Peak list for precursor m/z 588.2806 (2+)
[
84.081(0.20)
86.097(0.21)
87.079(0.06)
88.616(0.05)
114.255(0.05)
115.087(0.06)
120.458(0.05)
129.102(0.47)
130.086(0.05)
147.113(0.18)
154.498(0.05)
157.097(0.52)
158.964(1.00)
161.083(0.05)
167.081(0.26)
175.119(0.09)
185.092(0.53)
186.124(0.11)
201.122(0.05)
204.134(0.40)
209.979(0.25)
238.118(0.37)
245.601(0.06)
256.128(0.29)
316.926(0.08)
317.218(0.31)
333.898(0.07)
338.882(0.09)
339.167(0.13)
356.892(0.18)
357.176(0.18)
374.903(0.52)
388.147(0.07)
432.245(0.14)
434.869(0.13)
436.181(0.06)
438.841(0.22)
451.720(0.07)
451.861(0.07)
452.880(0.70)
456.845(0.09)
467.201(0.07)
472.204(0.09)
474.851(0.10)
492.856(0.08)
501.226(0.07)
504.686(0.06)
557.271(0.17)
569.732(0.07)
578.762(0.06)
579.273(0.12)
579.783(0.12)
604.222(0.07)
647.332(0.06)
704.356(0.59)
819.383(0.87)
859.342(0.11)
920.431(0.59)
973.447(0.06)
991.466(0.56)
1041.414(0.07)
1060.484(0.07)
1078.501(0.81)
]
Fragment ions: y8 819.38, y11 1078.50, y9 920.43, y7 704.36, y10 991.47, b2 185.09, a2 157.10, y1-H2O 129.10, y2 204.13, b3-H2O 238.12, y3 317.22, b3 256.13, b2-H2O 167.08, Imm-L/I 86.10, Imm-K-NH3 84.08, y1 147.11, b4 357.18, y4 432.25, b4-H2O 339.17, parent-H2O(2+) 579.27, b9 859.34, y2-H2O 186.12, b5 472.20, y11-H2O 1060.48, internal N[Deamidated]GSQ 388.15, y6 647.33, y1-NH3 130.09
Top hit: PSATN[Deamidated]GSQDLGK
Certainty: 0.99
Modified residues: deamidation on N5
Chemical formula: C47H78N14O21
Precursor mass error: +0.0 ppm
Cleavages seen: 10 of 11
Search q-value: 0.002
Protein match: PepSY domain-containing protein (NVIE_013650, A0A060HG50)
Position in protein: 2-13
Taxon: Nitrososphaera viennensis
Order not shown by the fragments: S7-Q8

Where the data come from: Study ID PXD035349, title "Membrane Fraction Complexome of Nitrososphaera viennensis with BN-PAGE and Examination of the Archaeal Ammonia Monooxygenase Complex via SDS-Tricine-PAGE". Origin (species): Nitrososphaera viennensis EN76. The sample: strain: EN76; material: membrane fraction; medium: freshwater medium with ammonium chloride and pyruvate; setting: continuous bioreactor culture; extract: n-dodecyl-beta-D-maltoside solubilised membrane proteins, gel bands. The proteins had been digested by trypsin. Note that the instrument was Q Exactive HF. Charge deconvolution was applied to those fragments whose charge was readable.